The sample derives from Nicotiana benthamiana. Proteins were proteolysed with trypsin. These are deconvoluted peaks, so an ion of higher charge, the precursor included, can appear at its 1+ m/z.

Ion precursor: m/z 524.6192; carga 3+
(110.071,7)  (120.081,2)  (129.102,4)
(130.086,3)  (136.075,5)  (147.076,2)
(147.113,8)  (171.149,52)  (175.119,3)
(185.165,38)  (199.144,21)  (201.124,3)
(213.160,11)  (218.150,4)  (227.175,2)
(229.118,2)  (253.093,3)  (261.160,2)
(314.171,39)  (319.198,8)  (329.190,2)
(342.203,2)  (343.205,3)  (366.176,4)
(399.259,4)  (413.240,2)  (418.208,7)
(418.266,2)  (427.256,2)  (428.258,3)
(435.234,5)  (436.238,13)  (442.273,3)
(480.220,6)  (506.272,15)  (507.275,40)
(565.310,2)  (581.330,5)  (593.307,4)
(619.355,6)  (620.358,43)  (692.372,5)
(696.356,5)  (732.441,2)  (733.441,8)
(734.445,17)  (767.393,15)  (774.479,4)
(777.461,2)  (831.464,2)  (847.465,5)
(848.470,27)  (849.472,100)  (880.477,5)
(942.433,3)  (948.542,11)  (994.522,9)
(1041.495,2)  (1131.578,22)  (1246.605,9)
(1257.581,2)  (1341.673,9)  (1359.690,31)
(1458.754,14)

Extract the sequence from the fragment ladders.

Converting the precursor at m/z 524.6192 (3+) to neutral mass gives 1570.836 Da.

y ladder, starting at 19.018 for water plus a proton, read from the C-terminus:
y1 147.113: +128.095 = K
y2 218.150: +71.037 = A
y3 319.198: +101.048 = T
y4 418.266: +99.068 = V
y5 581.330: +163.064 = Y
y6 696.356: +115.026 = D
y7 767.393: +71.037 = A
y8 880.477: +113.084 = L/I
y9 994.522: +114.045 = N
y10 1131.578: +137.056 = H
y11 1246.605: +115.027 = D
y12 1359.690: +113.085 = L/I
y13 1458.754: +99.064 = V
Remainder from the last y ion to MH+: 113.09 = L/I

b series, read from the N-terminus, beginning at a proton (1.007):
b2 213.160: +212.153 = possibly L/I + V (order not shown)
b(n) 692.372: +479.212 = a stretch that the mass alone does not identify

Matched peptide: LVLDHNIADYVTAK. Calculated mass: 1570.836 Da. The steps do not tell L from I, so the letters chosen there are not shown by the ladders.

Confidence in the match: near certain
Fragment annotation:
a2: 185.17
y12: 1359.69
y10: 1131.58
y7: 767.39
y13: 1458.75
b2: 213.16
y9: 994.52
y11: 1246.61
y12-18: 1341.67
y3: 319.20
y1: 147.11
imm. H: 110.07
internal-LDHN: 480.22
y6: 696.36
imm. Y: 136.08
y8: 880.48
y5: 581.33
b6: 692.37
y2: 218.15
y1-18: 129.10
internal-LDH: 366.18
y1-17: 130.09
y2-17: 201.12
y4: 418.27